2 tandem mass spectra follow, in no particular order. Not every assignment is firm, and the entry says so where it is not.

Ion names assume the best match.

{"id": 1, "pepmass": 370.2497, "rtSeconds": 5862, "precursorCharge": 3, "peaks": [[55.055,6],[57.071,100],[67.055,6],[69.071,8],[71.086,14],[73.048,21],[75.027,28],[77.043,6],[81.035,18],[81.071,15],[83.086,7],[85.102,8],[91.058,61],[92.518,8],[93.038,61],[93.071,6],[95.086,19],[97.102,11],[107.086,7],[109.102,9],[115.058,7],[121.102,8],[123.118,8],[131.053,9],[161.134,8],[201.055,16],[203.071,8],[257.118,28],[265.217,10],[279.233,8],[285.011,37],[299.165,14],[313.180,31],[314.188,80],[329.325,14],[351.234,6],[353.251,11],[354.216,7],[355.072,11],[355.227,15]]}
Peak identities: nothing assigned
Candidate peptides: no confident match

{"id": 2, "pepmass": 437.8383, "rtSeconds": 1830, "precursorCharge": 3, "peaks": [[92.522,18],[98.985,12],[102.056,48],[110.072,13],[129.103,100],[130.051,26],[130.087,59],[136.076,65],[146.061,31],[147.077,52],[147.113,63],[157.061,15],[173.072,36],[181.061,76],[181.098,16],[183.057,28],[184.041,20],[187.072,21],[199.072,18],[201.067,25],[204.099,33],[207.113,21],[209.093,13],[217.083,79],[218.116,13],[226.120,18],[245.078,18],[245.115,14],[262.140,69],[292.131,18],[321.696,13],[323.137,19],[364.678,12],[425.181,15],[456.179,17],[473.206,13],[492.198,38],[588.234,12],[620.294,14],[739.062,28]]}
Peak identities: nothing assigned
Candidate peptides: unidentified

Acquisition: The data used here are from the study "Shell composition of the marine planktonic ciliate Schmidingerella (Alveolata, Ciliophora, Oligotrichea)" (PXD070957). Sample conditions: organism: Schmidingerella; strain: SPMC 176; material: shells; medium: artificial seawater with f/2 medium, fed Heterocapsa triquetra and Isochrysis galbana; extract: proteinase K then trypsin digest. Enzymatic digestion was performed using trypsin. Fragmentation: HCD; instrument: Q Exactive.